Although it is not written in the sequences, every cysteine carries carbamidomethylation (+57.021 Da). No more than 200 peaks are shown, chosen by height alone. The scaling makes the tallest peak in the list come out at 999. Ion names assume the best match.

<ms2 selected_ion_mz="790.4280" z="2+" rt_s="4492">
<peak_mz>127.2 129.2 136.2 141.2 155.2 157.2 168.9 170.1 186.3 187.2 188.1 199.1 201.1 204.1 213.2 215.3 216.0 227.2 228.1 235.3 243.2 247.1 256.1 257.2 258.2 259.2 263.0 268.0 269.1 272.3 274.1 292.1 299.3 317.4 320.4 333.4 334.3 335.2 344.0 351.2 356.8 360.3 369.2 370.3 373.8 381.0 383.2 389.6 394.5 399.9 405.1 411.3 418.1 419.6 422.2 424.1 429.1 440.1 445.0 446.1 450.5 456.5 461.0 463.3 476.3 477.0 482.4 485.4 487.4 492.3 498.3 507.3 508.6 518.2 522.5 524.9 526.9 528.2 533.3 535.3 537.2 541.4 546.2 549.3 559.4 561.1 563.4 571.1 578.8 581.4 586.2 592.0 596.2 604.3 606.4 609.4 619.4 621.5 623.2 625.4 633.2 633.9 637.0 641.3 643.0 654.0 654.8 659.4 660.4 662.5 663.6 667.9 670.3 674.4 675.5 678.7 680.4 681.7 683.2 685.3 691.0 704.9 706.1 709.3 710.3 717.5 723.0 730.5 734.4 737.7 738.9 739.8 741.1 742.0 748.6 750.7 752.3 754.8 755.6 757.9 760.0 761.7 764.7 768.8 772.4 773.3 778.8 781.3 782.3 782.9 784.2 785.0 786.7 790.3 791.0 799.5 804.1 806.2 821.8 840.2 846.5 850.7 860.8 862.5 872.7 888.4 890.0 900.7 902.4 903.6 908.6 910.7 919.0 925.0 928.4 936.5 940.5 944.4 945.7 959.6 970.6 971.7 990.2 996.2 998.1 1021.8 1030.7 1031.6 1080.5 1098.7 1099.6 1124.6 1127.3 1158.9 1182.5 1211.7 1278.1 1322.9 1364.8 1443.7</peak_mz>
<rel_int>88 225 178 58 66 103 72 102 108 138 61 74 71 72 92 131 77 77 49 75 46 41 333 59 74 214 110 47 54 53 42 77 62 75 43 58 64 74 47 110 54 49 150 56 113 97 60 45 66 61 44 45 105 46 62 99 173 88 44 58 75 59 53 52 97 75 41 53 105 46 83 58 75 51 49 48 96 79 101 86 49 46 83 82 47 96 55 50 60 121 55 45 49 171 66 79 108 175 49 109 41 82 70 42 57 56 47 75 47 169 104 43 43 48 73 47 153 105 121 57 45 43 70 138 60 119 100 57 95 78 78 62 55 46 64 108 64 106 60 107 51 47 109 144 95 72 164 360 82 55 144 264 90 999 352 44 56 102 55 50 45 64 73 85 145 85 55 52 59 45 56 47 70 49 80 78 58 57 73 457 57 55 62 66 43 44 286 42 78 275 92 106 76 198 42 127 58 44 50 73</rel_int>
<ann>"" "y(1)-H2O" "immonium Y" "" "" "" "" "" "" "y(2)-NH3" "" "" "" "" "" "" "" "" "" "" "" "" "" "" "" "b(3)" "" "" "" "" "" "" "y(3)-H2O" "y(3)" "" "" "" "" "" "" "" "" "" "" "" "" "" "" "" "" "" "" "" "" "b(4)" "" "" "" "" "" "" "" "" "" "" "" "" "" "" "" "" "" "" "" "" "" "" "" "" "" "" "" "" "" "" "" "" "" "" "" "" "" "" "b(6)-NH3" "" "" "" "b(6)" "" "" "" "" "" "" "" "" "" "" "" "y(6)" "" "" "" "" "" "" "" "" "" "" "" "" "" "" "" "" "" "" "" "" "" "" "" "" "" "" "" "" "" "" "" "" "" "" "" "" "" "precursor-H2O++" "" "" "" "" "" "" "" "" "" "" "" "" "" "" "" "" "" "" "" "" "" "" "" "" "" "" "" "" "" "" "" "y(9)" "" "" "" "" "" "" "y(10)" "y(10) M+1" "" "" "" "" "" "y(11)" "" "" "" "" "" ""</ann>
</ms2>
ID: [+43.0058]-SGAYKAPSLPFTLGK
Probability: 85%
Also possible: -
Mods: carbamylation on the N-terminus
Chemical formula: C73H114N18O21
Theoretical neutral mass: 1578.8406 Da
Bond coverage: 6 of 14
Stretches of unproven order: S1-A3, P7-L9, P10-T12, L13-K15

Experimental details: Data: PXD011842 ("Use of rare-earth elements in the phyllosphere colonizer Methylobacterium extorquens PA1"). Taxonomy: Methylorubrum extorquens PA1. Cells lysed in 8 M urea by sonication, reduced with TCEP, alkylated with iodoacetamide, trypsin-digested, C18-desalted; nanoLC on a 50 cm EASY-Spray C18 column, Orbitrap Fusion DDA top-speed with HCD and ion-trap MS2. Conditions of this sample: strain: PA1; material: bacterial cells; setting: in planta (Arabidopsis thaliana phyllosphere). Enzyme used for proteolysis: trypsin. These are HCD spectra acquired on Orbitrap Fusion. The fragment scans are low resolution (about ±0.5 m/z).